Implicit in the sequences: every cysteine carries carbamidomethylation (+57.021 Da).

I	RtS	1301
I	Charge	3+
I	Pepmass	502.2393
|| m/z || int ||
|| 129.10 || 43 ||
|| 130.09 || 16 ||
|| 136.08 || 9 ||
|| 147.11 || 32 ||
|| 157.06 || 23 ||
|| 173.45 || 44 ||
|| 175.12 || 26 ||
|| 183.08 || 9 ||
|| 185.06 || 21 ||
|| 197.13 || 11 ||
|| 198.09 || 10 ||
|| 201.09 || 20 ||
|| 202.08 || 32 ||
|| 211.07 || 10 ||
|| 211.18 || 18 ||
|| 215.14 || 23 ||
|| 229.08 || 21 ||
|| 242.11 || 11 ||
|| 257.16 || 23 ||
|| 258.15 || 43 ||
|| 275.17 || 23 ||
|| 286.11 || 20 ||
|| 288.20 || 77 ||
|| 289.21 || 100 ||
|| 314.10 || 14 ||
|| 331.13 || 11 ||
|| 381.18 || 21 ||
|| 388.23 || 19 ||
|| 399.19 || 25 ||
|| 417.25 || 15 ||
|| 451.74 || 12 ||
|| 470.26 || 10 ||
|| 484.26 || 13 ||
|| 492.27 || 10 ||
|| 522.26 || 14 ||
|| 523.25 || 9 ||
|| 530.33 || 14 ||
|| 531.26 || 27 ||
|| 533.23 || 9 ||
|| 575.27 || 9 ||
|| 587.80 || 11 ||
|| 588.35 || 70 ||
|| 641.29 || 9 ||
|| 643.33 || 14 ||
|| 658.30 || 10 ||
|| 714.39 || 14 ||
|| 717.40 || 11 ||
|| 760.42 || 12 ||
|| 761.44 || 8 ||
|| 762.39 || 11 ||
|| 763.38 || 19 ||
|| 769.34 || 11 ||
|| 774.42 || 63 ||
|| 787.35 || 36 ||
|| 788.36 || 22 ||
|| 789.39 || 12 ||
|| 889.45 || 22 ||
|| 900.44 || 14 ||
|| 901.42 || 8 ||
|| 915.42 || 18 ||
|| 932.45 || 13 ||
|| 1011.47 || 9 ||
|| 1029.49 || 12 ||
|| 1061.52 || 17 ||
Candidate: SNEIEW[+31.9898]ARPDQK
Confidence in the match: 90%
Molecular formula: C63H97N19O24; Calculated mass: 1503.6954 Da; Error: +0.5 ppm; Explained intensity: 28%; Bond coverage: 7 of 11; Source protein: S-adenosylmethionine synthase (metK, Q8RGE5); Neutral mass: 1503.696 Da; Order not fixed by the main ion series: S1-N2, A7-D10
Interpreted peaks: 147.11 (y1), 275.17 (y2), 714.39 (y6), 932.45 (y7), 1061.52 (y8), 531.26 (y8(2+)), 587.80 (y9(2+)), 202.08 (b2), 331.13 (b3), 129.10 (y1-H2O), 130.09 (y1-NH3), 257.16 (y2-H2O), 258.15 (y2-NH3), 915.42 (y7-NH3), 522.26 (y8-H2O(2+)), 185.06 (b2-NH3), 314.10 (b3-NH3)

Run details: The material is from Fusobacterium nucleatum subsp. nucleatum ATCC 23726. The sample: strain: ATCC 23726. Cleaved with trypsin. The mass spectrometer used was Orbitrap Fusion, with HCD as the fragmentation method.